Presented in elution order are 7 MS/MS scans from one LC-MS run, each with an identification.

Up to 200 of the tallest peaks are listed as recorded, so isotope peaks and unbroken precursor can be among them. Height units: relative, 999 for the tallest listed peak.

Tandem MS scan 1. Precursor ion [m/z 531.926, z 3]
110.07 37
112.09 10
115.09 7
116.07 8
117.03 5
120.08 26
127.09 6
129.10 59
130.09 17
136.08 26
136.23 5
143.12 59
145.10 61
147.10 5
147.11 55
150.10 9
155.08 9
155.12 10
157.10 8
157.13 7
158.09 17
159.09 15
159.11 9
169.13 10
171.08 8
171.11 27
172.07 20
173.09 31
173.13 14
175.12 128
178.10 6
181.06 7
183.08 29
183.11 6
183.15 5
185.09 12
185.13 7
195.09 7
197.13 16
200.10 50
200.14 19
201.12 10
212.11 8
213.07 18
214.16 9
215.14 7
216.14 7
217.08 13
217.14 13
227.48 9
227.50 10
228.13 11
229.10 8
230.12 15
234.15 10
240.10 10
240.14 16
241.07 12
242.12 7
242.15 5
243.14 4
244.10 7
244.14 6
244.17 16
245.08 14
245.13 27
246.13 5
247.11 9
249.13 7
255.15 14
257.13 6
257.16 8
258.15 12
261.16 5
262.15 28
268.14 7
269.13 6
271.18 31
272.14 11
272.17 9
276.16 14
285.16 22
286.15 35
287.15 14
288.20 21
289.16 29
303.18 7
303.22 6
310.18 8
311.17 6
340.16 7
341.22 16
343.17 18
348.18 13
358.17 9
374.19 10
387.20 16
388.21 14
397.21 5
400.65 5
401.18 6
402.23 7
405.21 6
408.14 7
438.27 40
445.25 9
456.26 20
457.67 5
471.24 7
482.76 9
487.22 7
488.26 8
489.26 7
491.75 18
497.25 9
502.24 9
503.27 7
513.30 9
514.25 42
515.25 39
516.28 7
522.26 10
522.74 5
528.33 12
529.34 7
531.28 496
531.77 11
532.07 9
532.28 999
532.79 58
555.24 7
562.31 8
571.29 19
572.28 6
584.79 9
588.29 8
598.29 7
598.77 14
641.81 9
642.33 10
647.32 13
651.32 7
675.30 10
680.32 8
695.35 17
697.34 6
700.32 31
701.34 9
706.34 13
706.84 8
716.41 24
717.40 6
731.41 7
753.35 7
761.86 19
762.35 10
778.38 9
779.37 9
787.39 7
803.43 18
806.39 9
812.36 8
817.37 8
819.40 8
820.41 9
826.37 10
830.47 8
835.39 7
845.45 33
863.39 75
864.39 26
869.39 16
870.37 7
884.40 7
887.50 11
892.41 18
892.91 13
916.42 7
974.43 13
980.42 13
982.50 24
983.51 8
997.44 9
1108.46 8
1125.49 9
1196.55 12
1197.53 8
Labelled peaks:
* 110.07 = imm. H
* 129.10 = y1-H2O
* 130.09 = y1-NH3
* 136.08 = imm. Y
* 143.12 = a2
* 147.11 = y1
* 171.11 = b2
* 257.16 = a3
* 285.16 = b3
* 310.18 = y2
* 397.21 = y3
* 598.77 = y10++
* 675.30 = y5
* 812.36 = y6
* 869.39 = y7
* 980.42 = y8-NH3
* 997.44 = y8
* 1108.46 = y9-NH3
* 1125.49 = y9
* 1196.55 = y10
First choice: IGNLAQQGHYDSYK [near certain]
Probable co-eluting peptide: TAGIDEQENWHEGKENIR (4+, m/z 532.25): b2 173.09, y1 175.12, b3 230.12, y2 288.20, y6 716.41, y7 845.45, y8 982.50

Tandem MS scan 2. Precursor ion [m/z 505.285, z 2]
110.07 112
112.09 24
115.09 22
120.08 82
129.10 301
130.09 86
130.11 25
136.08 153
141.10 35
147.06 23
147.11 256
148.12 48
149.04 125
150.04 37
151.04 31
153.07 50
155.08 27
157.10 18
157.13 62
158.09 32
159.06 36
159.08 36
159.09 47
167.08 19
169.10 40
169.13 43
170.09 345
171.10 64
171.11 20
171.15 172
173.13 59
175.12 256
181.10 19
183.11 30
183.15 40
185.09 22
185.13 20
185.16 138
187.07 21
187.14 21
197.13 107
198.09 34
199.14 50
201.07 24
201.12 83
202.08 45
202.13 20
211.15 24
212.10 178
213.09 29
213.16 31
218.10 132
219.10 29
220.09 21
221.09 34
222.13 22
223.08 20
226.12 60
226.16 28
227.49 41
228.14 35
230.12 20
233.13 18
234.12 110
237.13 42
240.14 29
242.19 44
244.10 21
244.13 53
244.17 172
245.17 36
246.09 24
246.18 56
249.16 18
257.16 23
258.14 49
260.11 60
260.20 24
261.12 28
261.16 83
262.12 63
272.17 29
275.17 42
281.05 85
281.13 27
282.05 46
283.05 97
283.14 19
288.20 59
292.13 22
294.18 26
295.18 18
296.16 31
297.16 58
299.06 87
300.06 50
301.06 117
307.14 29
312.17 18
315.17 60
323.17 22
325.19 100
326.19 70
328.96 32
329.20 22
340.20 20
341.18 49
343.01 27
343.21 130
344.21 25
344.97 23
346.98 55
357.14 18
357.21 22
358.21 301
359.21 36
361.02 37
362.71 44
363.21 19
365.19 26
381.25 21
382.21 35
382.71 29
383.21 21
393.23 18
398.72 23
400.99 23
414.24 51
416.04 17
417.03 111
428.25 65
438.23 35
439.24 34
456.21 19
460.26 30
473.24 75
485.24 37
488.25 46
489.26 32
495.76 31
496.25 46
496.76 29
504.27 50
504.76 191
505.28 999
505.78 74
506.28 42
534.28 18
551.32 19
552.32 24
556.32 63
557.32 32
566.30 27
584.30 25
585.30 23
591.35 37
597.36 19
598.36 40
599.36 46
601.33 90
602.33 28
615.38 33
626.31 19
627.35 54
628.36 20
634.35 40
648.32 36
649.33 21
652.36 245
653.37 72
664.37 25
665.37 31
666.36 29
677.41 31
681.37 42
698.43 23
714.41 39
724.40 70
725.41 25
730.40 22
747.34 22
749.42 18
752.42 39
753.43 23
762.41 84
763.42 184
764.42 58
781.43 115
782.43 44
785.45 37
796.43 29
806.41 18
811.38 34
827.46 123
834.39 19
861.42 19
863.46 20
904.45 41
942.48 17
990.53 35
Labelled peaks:
* 129.10 = y1-H2O
* 130.09 = y1-NH3
* 130.11 = y1-H2O iso1
* 147.11 = y1
* 148.12 = y1 iso1
* 197.13 = a2
* 244.13 = y2-NH3
* 261.16 = y2
* 296.16 = b3
* 340.20 = y3-H2O
* 341.18 = y3-NH3
* 358.21 = y3
* 359.21 = y3 iso1
* 393.23 = y7++
* 456.21 = y4-NH3
* 473.24 = y4
* 584.30 = y5-NH3
* 601.33 = y5
* 602.33 = y5 iso1
* 634.35 = b6-H2O
* 652.36 = b6
* 653.37 = b6 iso1
* 714.41 = y6
* 749.42 = b7
* 785.45 = y7
* 863.46 = b8
First choice: (pyro)-QLALKDPNK [near certain]

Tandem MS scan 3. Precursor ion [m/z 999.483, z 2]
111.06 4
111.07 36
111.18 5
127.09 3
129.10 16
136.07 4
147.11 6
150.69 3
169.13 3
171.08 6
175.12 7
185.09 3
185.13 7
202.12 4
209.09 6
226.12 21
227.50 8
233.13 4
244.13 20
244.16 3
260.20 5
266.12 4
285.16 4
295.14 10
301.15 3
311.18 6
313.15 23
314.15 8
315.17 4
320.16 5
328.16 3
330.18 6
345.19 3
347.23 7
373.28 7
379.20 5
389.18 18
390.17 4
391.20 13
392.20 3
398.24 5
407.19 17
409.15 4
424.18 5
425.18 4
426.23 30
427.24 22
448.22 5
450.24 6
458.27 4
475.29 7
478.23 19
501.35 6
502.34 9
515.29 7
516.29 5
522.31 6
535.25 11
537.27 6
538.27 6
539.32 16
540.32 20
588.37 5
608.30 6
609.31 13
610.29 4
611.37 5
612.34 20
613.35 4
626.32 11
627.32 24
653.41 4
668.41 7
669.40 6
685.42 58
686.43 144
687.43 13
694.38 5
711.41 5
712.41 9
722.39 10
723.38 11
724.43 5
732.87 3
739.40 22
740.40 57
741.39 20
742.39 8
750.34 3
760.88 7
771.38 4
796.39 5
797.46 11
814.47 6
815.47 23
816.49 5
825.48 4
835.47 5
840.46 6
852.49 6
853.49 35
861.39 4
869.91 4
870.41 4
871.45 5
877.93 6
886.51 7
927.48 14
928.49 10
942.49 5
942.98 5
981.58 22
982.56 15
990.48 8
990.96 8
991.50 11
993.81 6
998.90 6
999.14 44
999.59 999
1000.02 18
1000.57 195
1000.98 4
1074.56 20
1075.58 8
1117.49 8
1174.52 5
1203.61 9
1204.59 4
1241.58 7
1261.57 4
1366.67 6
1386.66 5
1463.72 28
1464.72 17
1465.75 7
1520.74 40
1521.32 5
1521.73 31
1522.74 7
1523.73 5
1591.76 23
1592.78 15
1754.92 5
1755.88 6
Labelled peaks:
* 129.10 = y1-H2O
* 136.07 = imm. Y
* 147.11 = y1
* 226.12 = b2-H2O
* 244.13 = b2
* 260.20 = y2
* 347.23 = y3
* 379.20 = a3
* 389.18 = b3-H2O
* 407.19 = b3
* 450.24 = a4
* 458.27 = y4-NH3
* 475.29 = y4
* 478.23 = b4
* 535.25 = b5
* 612.34 = y5
* 613.35 = y5 iso1
* 723.38 = y6-H2O
* 741.39 = y6
* 760.88 = y13++
* 796.39 = y14++
* 840.46 = y7
* 861.39 = b15-NH3++
* 877.93 = y15++
* 927.48 = y8
* 928.49 = y8 iso1
* 990.48 = prec-H2O++
* 990.96 = prec-NH3++
* 1074.56 = y9
* 1203.61 = y10
* 1366.67 = y11
* 1463.72 = y12
* 1464.72 = y12 iso1
* 1520.74 = y13
* 1521.73 = y13 iso1
* 1522.74 = y13 iso2
* 1591.76 = y14
* 1592.78 = y14 iso1
First choice: DKYAGPYEFSVEHQSLK [near certain]

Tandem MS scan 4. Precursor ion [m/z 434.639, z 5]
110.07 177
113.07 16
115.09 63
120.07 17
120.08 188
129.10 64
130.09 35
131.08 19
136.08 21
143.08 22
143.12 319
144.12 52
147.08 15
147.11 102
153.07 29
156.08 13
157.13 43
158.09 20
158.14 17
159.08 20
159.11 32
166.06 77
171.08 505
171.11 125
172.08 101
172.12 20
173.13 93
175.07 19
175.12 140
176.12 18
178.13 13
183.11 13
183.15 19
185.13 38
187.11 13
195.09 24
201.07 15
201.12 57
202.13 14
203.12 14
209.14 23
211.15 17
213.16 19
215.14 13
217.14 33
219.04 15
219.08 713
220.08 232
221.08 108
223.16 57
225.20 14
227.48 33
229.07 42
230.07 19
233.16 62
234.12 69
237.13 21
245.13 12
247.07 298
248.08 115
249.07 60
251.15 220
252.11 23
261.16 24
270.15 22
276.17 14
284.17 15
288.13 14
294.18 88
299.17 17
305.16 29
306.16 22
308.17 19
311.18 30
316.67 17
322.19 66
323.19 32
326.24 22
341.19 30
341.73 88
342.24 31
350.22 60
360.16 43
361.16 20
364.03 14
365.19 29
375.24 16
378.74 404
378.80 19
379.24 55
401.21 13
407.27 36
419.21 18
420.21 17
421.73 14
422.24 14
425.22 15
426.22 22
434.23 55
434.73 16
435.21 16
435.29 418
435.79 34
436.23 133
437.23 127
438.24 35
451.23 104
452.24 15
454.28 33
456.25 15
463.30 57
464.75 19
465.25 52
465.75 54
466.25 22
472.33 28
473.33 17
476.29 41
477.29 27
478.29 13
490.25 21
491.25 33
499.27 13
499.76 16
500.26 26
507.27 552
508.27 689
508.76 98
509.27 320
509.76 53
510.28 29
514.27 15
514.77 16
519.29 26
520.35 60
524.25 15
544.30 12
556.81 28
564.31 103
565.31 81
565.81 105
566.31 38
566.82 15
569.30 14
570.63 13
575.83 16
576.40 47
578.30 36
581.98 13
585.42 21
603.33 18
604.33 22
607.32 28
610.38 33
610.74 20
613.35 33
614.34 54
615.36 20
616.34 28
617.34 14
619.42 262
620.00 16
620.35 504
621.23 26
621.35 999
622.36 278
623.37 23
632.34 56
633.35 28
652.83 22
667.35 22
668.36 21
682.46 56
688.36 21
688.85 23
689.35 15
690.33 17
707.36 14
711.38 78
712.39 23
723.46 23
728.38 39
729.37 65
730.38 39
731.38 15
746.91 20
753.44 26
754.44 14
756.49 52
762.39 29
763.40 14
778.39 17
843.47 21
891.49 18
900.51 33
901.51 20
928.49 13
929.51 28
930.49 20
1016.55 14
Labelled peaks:
* 110.07 = imm. H
* 120.08 = imm. F
* 129.10 = y1-H2O
* 130.09 = y1-NH3
* 143.12 = a2
* 144.12 = a2 iso1
* 147.11 = y1
* 171.11 = b2
* 172.12 = b2 iso1
* 284.17 = y2
* 341.19 = y3
* 454.28 = y4
* 465.25 = y12+++
* 510.28 = y9-H2O++
* 519.29 = y9++
* 575.83 = y10++
* 581.98 = y15+++
* 633.35 = y11++
* 688.36 = y12-H2O++
* 688.85 = y12-NH3++
* 689.35 = y12-NH3++ iso1
* 746.91 = y13++
* 753.44 = y7
* 900.51 = y8
* 901.51 = y8 iso1
First choice: AVAAINHVQDIHFEAVIGHK [very likely]
Probable co-eluting peptide: LHVLLFK (2+, m/z 435.29): b2 251.15, y2 294.18, b3 350.22, y3 407.27, y4 520.35, b6 723.46, y6 756.49

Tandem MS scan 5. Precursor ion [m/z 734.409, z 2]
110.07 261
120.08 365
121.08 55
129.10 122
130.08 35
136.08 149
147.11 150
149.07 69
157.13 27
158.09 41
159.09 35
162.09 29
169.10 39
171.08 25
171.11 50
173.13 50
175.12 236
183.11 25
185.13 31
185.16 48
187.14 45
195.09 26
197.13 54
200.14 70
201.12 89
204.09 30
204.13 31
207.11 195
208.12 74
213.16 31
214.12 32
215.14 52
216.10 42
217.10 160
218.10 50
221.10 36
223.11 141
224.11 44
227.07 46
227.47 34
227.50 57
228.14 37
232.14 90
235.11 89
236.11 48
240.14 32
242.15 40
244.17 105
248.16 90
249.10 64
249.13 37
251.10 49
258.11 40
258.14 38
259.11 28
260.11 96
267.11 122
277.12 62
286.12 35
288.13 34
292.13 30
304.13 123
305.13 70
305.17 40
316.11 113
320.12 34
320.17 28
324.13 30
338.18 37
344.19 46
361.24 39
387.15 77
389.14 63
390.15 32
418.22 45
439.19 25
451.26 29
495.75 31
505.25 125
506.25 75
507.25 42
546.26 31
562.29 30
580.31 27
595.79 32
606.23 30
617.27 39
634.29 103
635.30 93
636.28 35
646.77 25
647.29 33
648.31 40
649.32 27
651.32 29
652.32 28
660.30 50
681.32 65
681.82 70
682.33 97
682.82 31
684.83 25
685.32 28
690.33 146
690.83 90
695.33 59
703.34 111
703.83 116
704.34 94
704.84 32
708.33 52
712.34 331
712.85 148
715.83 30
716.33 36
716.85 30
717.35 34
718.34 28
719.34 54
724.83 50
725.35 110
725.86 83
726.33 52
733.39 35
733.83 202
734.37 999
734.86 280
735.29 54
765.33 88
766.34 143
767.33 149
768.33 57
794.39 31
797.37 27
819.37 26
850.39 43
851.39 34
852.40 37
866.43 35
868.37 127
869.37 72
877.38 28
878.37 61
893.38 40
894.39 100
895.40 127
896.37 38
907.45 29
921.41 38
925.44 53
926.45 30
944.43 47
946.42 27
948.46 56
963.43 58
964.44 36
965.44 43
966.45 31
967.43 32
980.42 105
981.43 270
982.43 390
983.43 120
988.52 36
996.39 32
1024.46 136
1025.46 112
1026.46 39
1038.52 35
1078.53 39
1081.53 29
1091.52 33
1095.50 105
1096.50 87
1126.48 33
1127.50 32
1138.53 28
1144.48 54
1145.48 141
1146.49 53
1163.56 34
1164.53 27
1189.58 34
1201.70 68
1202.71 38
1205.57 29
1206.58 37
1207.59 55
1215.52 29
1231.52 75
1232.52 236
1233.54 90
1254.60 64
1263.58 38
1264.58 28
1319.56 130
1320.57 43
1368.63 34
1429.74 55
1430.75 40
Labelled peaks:
* 110.07 = imm. H
* 129.10 = y1-H2O
* 130.08 = y1-NH3
* 147.11 = y1
* 248.16 = y2
* 249.10 = b2-H2O
* 267.11 = b2
* 324.13 = b3
* 361.24 = y3
* 495.75 = b10-H2O++
* 794.39 = b8
* 907.45 = b9
* 1201.70 = y12
* 1202.71 = y12 iso1
First choice: EHGGSIVNITVLTK [very likely]

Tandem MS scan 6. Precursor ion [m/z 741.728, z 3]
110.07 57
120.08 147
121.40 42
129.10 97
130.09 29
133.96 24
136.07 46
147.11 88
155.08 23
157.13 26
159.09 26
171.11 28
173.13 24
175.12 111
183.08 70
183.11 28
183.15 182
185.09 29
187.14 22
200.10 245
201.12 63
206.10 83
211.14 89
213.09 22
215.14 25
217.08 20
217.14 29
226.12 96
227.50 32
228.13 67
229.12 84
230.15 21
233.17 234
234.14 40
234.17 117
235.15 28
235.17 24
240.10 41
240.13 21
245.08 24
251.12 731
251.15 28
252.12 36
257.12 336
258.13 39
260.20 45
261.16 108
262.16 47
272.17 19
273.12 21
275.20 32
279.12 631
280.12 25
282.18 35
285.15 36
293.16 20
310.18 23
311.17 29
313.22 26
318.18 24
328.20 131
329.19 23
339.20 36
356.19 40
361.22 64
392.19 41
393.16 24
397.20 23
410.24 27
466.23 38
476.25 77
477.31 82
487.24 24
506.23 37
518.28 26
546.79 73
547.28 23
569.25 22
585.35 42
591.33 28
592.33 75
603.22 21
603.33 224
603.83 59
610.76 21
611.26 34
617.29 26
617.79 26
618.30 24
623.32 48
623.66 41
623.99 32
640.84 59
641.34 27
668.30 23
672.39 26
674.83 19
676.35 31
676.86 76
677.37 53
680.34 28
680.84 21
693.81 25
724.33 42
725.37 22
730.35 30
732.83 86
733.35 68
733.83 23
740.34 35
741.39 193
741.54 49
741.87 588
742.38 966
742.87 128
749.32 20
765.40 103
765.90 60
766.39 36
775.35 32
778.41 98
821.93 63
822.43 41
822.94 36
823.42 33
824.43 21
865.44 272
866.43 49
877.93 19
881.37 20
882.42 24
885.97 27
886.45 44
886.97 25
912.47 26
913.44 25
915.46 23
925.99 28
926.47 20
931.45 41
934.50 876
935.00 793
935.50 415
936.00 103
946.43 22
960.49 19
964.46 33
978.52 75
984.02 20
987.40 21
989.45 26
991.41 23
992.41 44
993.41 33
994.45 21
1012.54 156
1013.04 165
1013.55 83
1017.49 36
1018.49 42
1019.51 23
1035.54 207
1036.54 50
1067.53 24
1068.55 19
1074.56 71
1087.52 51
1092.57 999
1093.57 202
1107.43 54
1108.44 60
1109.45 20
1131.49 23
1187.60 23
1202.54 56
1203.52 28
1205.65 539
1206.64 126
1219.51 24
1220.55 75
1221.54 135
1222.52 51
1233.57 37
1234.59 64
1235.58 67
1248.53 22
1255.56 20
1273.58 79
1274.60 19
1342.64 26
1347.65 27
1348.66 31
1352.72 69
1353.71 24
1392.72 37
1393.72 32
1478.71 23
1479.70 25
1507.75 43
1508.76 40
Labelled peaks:
* 175.12 = y1
* 183.08 = b2-NH3
* 200.10 = b2
* 240.10 = b3-NH3
* 257.12 = b3
* 258.13 = b3 iso1
* 328.20 = a4
* 356.19 = b4
* 361.22 = y3
* 410.24 = PQIA internal
* 466.23 = y8++
* 476.25 = y4
* 680.34 = y12++
* 680.84 = y12++ iso1
* 765.40 = y14++
* 765.90 = y14++ iso1
* 775.35 = y7
* 821.93 = y15++
* 822.43 = y15++ iso1
* 885.97 = y16++
* 913.44 = y8-H2O
* 925.99 = y17-NH3++
* 931.45 = y8
* 934.50 = y17++
* 935.00 = y17++ iso1
* 935.50 = y17++ iso2
* 936.00 = y17++ iso3
* 984.02 = y18++
* 1012.54 = y19++
* 1013.04 = y19++ iso1
* 1013.55 = y19++ iso2
* 1342.64 = y12-NH3
First choice: AQGVPQIAVLVTDRPSDDSVR [near certain]

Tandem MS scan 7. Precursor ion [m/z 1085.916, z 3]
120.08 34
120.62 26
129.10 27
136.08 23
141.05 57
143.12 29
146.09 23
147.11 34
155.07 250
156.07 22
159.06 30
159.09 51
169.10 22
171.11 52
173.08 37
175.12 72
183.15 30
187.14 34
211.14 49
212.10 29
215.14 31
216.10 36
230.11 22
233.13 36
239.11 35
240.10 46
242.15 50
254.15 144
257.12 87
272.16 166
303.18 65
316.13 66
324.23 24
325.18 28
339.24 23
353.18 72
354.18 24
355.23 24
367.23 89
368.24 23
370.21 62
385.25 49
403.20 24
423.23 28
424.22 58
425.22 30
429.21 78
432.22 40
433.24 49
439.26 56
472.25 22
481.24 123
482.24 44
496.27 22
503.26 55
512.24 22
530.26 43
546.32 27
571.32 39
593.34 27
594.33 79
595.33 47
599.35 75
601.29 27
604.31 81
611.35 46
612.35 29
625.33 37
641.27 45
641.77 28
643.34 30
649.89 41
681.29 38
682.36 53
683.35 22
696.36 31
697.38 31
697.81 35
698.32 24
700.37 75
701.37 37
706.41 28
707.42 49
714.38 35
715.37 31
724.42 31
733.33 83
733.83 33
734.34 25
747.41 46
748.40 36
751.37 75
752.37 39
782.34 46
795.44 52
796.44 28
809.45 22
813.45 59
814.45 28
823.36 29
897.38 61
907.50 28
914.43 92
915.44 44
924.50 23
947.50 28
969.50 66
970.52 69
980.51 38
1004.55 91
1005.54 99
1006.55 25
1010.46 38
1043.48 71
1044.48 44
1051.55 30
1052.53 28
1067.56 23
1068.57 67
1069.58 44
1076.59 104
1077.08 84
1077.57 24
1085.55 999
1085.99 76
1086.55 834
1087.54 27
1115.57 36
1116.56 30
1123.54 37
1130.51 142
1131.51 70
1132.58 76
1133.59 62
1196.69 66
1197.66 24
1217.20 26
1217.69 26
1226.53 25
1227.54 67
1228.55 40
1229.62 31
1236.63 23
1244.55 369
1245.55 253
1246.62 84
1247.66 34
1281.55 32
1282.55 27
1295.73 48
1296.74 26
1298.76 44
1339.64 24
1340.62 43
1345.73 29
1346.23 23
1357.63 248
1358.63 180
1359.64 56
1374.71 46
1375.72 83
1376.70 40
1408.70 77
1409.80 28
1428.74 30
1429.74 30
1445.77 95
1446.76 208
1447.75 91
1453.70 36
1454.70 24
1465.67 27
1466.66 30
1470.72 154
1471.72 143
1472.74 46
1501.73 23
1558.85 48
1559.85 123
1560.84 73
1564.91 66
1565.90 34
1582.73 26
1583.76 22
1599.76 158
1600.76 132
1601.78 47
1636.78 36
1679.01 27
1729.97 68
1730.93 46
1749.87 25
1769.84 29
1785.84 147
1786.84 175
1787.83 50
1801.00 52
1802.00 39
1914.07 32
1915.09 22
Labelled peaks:
* 120.08 = imm. F
* 129.10 = y1-H2O
* 136.08 = imm. Y
* 147.11 = y1
* 233.13 = a2
* 599.35 = y5
* 681.29 = b6
* 696.36 = y6-NH3
* 823.36 = b8
* 969.50 = y9
* 1051.55 = y10-NH3
* 1068.57 = y10
* 1069.58 = y10 iso1
* 1196.69 = y11
* 1217.20 = y24++
* 1236.63 = b25++
* 1281.55 = b13
* 1282.55 = b13 iso1
* 1295.73 = y12
* 1296.74 = y12 iso1
* 1345.73 = y27++
* 1346.23 = y27++ iso1
* 1445.77 = y29-H2O++
* 1465.67 = b15
* 1564.91 = y15
* 1565.90 = y15 iso1
First choice: YPSFADAASQADGLALIGVLVKVGQANPNLQK [very likely]

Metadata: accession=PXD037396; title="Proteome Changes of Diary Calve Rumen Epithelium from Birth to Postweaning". Derived from Bos taurus. The sample: strain: Holstein; material: rumen epithelium. The proteins underwent trypsin digestion. Fragment spectra were generated by HCD and measured on Q Exactive HF.